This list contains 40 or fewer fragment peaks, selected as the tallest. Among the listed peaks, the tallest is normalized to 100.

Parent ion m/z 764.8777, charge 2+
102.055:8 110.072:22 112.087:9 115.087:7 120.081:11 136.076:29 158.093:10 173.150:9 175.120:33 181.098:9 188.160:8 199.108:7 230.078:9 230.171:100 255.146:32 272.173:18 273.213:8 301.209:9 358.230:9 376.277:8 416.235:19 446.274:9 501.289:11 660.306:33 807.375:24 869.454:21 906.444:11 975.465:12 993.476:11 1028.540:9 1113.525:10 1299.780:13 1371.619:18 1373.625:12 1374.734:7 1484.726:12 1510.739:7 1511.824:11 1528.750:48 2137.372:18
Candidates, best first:
  (tmt)-ADEDFVSYTPR (almost certain)
PTMs: a TMT 6/10/11-plex tag on the N-terminus | Chemical formula: C65[13C]4H102N15[15N]O23 | Calculated mass: 1527.7408 Da | Precursor mass error: +0.0 ppm | Bond coverage: 8 of 10 | From protein: Paladin (PALD1, Q9ULE6) | Residues: 173-183 | Precursor neutral mass: 1527.741 Da
Assignments:
102.055 8 immonium E
110.072 22 ?
112.087 9 immonium R-NH3
115.087 7 ?
120.081 11 immonium F
136.076 29 immonium Y
158.093 10 y1-NH3
173.150 9 ?
175.120 33 y1
181.098 9 internal TP-H2O
188.160 8 ?
199.108 7 internal TP
230.078 9 ?
230.171 100 whole tag
255.146 32 y2-NH3
272.173 18 y2
273.213 8 a1
301.209 9 b1
358.230 9 ?
376.277 8 ?
416.235 19 b2
446.274 9 ?
501.289 11 ?
660.306 33 b4
807.375 24 b5
869.454 21 y7
906.444 11 b6
975.465 12 b7-H2O
993.476 11 b7
1028.540 9 ?
1113.525 10 y9
1299.780 13 ?
1371.619 18 ?
1373.625 12 ?
1374.734 7 ?
1484.726 12 ?
1510.739 7 ?
1511.824 11 ?
1528.750 48 precursor
2137.372 18 ?

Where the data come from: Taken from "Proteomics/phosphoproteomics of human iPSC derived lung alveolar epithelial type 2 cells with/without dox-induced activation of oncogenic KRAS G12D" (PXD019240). Sample origin: Homo sapiens. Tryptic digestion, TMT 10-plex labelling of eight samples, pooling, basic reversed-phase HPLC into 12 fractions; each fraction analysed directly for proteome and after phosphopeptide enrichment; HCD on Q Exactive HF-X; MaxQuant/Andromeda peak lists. Conditions of this sample: strain: iPSC line with NKX2-1 GFP and SFTPC tdTomato reporters; material: iPSC-derived alveolar epithelial type 2 cells; genotype: doxycycline-inducible KRAS G12D in AAVS1; extract: whole proteome; tmt mix: doxycycline vs vehicle. Enzyme used for proteolysis: trypsin. Instrument = Q Exactive HF-X. Fragment m/z values are singly charged equivalents where a charge could be assigned, and as recorded otherwise.